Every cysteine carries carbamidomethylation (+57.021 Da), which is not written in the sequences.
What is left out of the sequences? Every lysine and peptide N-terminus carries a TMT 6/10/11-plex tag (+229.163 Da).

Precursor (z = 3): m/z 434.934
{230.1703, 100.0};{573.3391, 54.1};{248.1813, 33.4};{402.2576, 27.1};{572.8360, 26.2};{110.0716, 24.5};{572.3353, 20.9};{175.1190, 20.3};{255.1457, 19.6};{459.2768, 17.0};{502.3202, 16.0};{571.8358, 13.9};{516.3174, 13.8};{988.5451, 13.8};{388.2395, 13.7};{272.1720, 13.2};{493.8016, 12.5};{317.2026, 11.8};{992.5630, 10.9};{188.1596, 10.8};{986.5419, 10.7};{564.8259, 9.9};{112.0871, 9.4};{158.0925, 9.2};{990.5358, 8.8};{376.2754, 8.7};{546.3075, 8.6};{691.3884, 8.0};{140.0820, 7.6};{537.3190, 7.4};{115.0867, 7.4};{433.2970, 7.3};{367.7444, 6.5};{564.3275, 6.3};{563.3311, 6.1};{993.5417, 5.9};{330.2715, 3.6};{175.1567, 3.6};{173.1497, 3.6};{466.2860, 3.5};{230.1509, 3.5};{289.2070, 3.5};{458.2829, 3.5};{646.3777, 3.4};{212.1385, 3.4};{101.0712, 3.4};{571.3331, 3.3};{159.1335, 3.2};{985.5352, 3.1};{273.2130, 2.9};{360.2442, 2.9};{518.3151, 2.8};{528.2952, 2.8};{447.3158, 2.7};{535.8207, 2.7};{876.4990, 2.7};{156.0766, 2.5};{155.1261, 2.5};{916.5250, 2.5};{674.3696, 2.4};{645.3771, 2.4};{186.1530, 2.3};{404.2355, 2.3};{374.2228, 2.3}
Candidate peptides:
#1 SAASQKPR | secure
Chemical formula: C50[13C]8H101N15[15N]2O16
Explained intensity: 40%
Backbone bonds with an ion: 7 of 7
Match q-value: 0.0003
Protein: Carboxy-terminal domain RNA polymerase II polypeptide A small phosphatase 1 (CTDSP1, Q9GZU7)
Interpreted peaks:
ion	m/z
Q immonium	101.0712
R-NH3 immonium	112.0871
y1-NH3	158.0925
y1	175.1190
cleaved tag	230.1703
y2-NH3	255.1457
y2	272.1720
a1	289.2070
b1	317.2026
a2	360.2442
b2	388.2395
y6^2	458.2829
b3	459.2768
y7^2	493.8016
b6^2	516.3174
a4	518.3151
b4-H2O	528.2952
b4	546.3075
a5	646.3777
b5	674.3696

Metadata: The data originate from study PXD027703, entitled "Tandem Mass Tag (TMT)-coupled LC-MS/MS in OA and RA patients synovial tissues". Biological source: Homo sapiens. Recorded for this sample: run type: fraction series; material: synovial tissue; mixed groups: rheumatoid arthritis pools and osteoarthritis pools; extract: high pH reversed-phase peptide fraction. The digesting enzyme was trypsin. Spectra from Q Exactive, fragmentation method HCD.